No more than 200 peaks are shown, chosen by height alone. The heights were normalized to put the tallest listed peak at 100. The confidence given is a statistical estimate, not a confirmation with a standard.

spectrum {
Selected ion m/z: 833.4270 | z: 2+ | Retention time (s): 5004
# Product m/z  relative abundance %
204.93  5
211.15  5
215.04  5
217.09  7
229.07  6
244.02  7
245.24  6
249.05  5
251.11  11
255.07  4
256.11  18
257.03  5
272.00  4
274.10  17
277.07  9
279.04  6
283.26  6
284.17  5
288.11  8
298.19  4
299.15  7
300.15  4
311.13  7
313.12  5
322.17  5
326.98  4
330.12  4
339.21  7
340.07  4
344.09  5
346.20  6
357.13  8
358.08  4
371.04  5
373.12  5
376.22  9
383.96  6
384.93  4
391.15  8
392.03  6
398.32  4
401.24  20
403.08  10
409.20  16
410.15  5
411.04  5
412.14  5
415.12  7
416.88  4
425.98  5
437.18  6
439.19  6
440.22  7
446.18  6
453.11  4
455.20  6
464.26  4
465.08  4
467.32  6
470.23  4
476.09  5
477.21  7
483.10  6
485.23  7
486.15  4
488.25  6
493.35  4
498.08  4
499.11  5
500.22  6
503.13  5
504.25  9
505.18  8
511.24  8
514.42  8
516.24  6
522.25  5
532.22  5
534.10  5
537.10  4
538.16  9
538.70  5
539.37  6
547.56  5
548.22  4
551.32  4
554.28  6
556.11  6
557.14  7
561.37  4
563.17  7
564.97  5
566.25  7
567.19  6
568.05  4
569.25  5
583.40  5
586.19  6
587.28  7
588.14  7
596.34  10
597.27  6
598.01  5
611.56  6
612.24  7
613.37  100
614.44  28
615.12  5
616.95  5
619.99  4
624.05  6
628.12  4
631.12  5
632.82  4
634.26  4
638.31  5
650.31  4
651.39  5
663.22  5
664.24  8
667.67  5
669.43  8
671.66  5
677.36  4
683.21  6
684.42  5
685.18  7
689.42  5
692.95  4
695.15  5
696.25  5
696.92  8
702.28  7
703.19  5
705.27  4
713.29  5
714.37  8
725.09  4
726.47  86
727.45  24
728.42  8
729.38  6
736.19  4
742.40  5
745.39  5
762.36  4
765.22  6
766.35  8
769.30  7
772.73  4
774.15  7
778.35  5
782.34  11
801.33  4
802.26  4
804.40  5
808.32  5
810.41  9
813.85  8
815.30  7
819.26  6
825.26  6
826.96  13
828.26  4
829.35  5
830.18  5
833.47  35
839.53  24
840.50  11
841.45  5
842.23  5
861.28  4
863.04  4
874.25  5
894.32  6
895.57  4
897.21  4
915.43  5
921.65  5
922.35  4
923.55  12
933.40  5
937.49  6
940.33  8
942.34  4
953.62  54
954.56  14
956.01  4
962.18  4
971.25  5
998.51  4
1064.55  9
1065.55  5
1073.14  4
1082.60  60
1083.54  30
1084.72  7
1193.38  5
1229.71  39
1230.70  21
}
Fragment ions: y2 +IR at 288.11 | y3 +L at 401.24 | y4 +D at 516.24 | y5 +P at 613.37 | y6 +L at 726.47 | y7 +I at 839.53 | y8 +N at 953.62 | y9 +E at 1082.60 | y10 +F at 1229.71 | y11^2 +Y at 696.92 | b3 +GTD at 274.10 | b4 +Y at 437.18 | b6 +FE at 713.29 | y5-17 at 596.34 | y9-18 at 1064.55 | b3-18 at 256.11 | b5-18 at 566.25 | b8-18 at 922.35 | a4 at 409.20 | y5+i at 614.44 | y6+i at 727.45 | y7+i at 840.50 | y8+i at 954.56 | y9+i at 1083.54 | y10+i at 1230.70
Ranked matches: {"GTDYFENILPDLIR": "very strong, 99%"}
Modifications: none; Chemical formula: C76H116N18O24; Theoretical neutral mass: 1664.8410 Da; Error: -0.9 ppm; Share of listed intensity explained: 38%; Cleavages seen: 10 of 13; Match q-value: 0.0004; Peptide ends: one end was not made by the enzyme; Order not fixed by the main ion series: G1-D3, I13-R14

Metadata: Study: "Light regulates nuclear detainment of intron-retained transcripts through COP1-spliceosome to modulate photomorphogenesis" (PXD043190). The origin of the sample is Arabidopsis thaliana. Recorded for this sample: genotype: DCS6 overexpression (YFP tag); treatment: immunoprecipitation bait DCS6 (YFP tag). The digesting enzyme was trypsin. For these measurements the instrument was Orbitrap Fusion and fragmentation was done by HCD. Expect fragment mass errors of up to 0.5 m/z.